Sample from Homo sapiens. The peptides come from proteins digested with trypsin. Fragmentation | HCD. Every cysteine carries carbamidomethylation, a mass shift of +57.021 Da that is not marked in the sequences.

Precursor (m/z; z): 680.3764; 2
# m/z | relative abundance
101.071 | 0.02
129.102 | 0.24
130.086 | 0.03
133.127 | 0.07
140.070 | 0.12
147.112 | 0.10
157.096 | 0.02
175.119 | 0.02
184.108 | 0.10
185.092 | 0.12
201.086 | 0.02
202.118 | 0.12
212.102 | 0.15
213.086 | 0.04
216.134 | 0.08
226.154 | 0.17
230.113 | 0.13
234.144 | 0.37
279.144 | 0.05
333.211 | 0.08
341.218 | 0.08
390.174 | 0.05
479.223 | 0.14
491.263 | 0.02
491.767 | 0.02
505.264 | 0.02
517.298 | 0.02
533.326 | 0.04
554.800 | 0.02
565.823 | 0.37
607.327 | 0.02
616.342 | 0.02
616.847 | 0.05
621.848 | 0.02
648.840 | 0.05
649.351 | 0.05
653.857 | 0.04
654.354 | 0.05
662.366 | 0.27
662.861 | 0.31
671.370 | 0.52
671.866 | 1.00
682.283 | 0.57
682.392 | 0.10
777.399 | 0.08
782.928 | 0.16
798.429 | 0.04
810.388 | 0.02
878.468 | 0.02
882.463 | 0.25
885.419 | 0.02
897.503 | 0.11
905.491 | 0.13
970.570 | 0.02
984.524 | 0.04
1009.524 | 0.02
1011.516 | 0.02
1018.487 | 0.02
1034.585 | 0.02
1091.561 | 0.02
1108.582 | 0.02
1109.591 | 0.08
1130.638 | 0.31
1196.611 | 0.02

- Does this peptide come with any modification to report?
  No, nothing to report.

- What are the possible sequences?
  - QTPKKDESLVSK - 99%

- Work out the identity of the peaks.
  [(101.071, "a1"), (129.102, "y1-H2O"), (130.086, "y1-NH3"), (147.112, "y1"), (202.118, "a2"), (212.102, "b2-H2O"), (213.086, "b2-NH3"), (216.134, "y2-H2O"), (226.154, "int PK"), (230.113, "b2"), (234.144, "y2"), (333.211, "y3"), (505.264, "b9-H2O²⁺"), (517.298, "y9²⁺"), (533.326, "y5"), (554.800, "b10-H2O²⁺"), (565.823, "y10²⁺"), (607.327, "b11²⁺"), (616.342, "y11²⁺"), (662.366, "y6"), (671.370, "precursor-H2O²⁺"), (671.866, "precursor-NH3²⁺"), (777.399, "y7"), (810.388, "b7-NH3"), (905.491, "y8"), (1009.524, "b9-H2O"), (1108.582, "b10-H2O"), (1109.591, "b10-NH3"), (1130.638, "y10"), (1196.611, "b11-NH3")]

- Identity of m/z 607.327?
  m/z 607.327, ion b11²⁺, the first 11 residues (QTPKKDESLVS), charge 2+.

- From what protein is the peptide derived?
  Nucleoporin NUP35 (NUP35, Q8NFH5), residues 307 to 318.

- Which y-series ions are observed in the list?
  y1, y2, y3, y5, y6, y7, y8, y9, y10 and y11.

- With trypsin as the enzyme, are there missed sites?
  Total missed: 2 (after K4 and K5).